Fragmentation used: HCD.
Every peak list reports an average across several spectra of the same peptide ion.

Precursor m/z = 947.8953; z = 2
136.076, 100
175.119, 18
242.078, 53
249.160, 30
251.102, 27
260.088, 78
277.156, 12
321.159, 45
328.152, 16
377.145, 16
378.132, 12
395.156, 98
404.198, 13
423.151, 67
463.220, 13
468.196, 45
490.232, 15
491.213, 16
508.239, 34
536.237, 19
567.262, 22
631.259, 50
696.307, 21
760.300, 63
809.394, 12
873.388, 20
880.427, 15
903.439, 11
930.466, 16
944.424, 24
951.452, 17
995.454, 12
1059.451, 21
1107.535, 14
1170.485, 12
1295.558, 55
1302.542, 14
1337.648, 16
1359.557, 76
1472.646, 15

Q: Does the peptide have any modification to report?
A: Yes, the peptide carries oxidation on M14 and propionamide on C15.

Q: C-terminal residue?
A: Lysine, written K.

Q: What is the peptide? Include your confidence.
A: GSDYIGDQDAIEYM[+15.9949]C[+71.0371]K
Match probability: 0.99

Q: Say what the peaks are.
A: 136.076: immonium Y, 395.156: a4, 260.088: b3, 1359.557: y11, 423.151: b4, 760.300: y5, 1295.558: y11-64, 242.078: b3-18, 631.259: y4, 321.159: y2, 468.196: y3, 508.239: a5, 249.160: int. YI-28, 944.424: y7, 567.262: y4-64, 1059.451: y8, 696.307: y5-64, 873.388: y6, 536.237: b5, 1472.646: y12, 880.427: y7-64, 1302.542: y10, 404.198: y3-64, 995.454: y8-64, 1170.485: y9-17, 277.156: int. YI, 809.394: y6-64

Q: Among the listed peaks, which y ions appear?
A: y2, y3, y4, y5, y6, y7, y8, y10, y11 and y12.

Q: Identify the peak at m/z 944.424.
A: Peak at m/z 944.424, assigned y7: the last 7 residues (AIEYMCK), charge 1+.

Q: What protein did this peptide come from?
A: Succinate dehydrogenase flavoprotein subunit (sdhA, P0AC41), residues 75 to 90.